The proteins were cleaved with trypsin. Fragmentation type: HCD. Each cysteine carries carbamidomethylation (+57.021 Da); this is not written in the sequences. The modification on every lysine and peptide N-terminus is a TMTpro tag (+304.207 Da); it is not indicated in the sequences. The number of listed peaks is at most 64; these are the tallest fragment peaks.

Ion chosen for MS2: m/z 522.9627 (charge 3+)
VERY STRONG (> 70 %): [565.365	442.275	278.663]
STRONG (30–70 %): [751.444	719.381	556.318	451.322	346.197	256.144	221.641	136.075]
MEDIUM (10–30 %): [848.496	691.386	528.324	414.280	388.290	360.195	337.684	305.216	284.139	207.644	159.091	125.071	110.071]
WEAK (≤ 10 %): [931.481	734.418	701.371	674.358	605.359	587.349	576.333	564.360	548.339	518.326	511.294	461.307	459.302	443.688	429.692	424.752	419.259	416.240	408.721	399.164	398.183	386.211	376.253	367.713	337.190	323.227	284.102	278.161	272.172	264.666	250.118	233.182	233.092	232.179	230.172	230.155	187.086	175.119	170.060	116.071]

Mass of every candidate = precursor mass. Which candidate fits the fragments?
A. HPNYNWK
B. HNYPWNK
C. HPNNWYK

B

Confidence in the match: secure
Annotated peaks: 110.071 (imm(H)) | 136.075 (imm(Y)) | 159.091 (imm(W)) | 221.641 (b1^2) | 256.144 (internal PW-28) | 278.663 (b2^2) | 284.139 (internal PW) | 305.216 (tag ion) | 360.195 (b3^2) | 367.713 (y3-17^2) | 398.183 (internal PWN) | 408.721 (b4^2) | 414.280 (a1) | 416.240 (y4-17^2) | 424.752 (y4^2) | 442.275 (b1) | 451.322 (y1) | 528.324 (a2) | 548.339 (y2-17) | 556.318 (b2) | 565.365 (y2) | 691.386 (a3) | 701.371 (b3-18) | 719.381 (b3) | 734.418 (y3-17) | 751.444 (y3) | 848.496 (y4)